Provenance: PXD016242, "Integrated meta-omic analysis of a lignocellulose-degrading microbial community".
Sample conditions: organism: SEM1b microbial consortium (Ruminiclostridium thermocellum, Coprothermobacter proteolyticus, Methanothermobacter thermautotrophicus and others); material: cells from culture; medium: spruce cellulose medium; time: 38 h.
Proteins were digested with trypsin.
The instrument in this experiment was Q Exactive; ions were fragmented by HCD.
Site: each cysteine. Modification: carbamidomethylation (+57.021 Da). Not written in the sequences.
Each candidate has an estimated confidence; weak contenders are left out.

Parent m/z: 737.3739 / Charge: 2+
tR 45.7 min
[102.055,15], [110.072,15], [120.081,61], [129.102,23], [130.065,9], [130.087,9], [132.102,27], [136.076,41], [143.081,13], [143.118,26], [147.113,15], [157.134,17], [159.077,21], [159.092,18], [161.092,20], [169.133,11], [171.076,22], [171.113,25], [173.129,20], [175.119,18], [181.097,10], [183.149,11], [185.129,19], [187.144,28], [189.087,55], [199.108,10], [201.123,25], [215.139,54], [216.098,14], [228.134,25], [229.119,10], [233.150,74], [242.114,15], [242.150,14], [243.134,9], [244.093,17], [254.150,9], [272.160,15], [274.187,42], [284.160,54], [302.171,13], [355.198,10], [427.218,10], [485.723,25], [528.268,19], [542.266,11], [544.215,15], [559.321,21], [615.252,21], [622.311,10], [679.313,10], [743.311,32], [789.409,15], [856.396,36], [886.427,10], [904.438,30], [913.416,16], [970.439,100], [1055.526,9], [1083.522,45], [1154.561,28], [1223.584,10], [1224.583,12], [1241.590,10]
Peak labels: b10 = 970.439; y2 = 233.150; imm. F = 120.081; internal-ST = 189.087; y2-H2O = 215.139; b11 = 1083.522; b8 = 856.396; b7 = 743.311; b12 = 1154.561; y1 = 132.102; internal-LG-CO = 143.118; internal-LGG = 228.134; internal-LG = 171.113; b10^2 = 485.723; internal-ST-H2O = 171.076; b6 = 615.252; internal-AS = 159.077; internal-ST-CO = 161.092; internal-LA = 185.129; internal-LA-CO = 157.134; b9 = 913.416; b5 = 544.215; imm. H = 110.072; internal-LAS = 272.160; internal-QL = 242.150; y3-H2O = 302.171; b13-H2O iso1 = 1224.583; b11^2 = 542.266; b13-H2O = 1223.584; b13 = 1241.590; internal-LAS-H2O = 254.150; a11 = 1055.526
Hits:
1. DSFGHAQLGGLASTL, probability 0.99
Share of listed intensity explained: 61%
Bonds covered: 10 of 14
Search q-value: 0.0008
Taxon: Acetivibrio thermocellus